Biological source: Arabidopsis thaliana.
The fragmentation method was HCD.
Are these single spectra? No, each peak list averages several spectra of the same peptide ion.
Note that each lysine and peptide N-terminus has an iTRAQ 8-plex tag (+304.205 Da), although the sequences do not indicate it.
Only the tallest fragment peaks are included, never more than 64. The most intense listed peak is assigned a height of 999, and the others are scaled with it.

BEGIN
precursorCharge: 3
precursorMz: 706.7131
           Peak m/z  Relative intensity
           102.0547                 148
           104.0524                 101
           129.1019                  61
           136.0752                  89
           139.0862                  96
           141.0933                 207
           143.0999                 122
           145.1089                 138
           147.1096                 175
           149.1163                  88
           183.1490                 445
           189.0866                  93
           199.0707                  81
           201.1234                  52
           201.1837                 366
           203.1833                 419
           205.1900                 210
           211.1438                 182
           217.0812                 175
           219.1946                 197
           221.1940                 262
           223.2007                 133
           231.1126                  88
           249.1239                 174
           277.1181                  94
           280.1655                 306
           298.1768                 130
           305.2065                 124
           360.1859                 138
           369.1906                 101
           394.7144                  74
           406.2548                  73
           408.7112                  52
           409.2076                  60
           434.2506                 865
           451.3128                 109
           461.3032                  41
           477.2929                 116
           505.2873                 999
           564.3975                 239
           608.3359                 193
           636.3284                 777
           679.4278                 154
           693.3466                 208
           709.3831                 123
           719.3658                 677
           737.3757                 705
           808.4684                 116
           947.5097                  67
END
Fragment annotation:
- 564.40: y2 +KL
- 679.43: y3 +D
- 808.47: y4 +E
- 434.25: b1 +E
- 505.29: b2 +A
- 636.33: b3 +M
- 737.38: b4 +T
- 947.51: b6 +PL
- 719.37: b4-H2O
- 406.25: a1
- 477.29: a2
- 608.34: a3
- 709.38: a4
- 183.15: internal PL-CO
- 189.09: internal SE-CO
- 199.07: internal SE-H2O
- 201.12: internal LS
- 211.14: internal PL
- 217.08: internal SE
- 249.12: internal EF-CO
- 277.12: internal EF
- 280.17: internal PLS-H2O
- 298.18: internal PLS
- 102.05: immonium E
- 104.05: immonium M
- 305.21: tag ion
Best hit: EAMTPLSEFEDKL [99%]
PTMs: only the fixed ones
Molecular formula: C80[13C]14H152N20[15N]2O30S
Bond coverage: 8 of 12
Source protein: Elongation factor 2 (LOS1, Q9ASR1)
Residues: 831-843
Species: Arabidopsis thaliana
Residues the ladder does not order: P5-L6, S7-F9, K12-L13